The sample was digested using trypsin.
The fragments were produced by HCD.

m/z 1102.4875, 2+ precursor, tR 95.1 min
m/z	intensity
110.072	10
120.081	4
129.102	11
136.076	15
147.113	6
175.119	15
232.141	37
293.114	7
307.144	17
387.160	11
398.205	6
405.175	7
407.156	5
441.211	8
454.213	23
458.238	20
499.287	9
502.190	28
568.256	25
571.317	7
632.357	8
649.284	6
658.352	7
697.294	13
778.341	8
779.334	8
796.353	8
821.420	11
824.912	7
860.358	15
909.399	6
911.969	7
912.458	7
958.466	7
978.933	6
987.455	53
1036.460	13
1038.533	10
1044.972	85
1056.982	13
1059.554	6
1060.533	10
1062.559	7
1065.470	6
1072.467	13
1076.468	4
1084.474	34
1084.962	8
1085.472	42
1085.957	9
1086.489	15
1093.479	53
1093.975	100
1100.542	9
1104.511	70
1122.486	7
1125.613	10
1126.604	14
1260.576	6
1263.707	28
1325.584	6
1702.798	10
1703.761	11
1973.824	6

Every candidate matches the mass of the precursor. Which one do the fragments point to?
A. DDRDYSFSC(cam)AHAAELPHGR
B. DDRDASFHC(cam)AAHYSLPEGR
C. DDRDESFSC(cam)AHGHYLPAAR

Pick B, DDRDASFHC(cam)AAHYSLPEGR. Looking at matched b and y ions, we get 8 for A, 15 for B and 7 for C.

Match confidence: very high, 99%
Identified fragments: imm H 110.072, imm F 120.081, imm Y 136.076, y1 175.119, y2 232.141, b3 387.160, y4-17 441.211, y4 458.238, b4 502.190, y5 571.317, y6 658.352, y7 821.420, y16^2 909.399, y8 958.466, y17-17^2 978.933, y17^2 987.455, y18-17^2 1036.460, y18^2 1044.972, parent-18^2 1093.479, parent-17^2 1093.975, y10 1100.542, y11 1260.576, y15 1702.798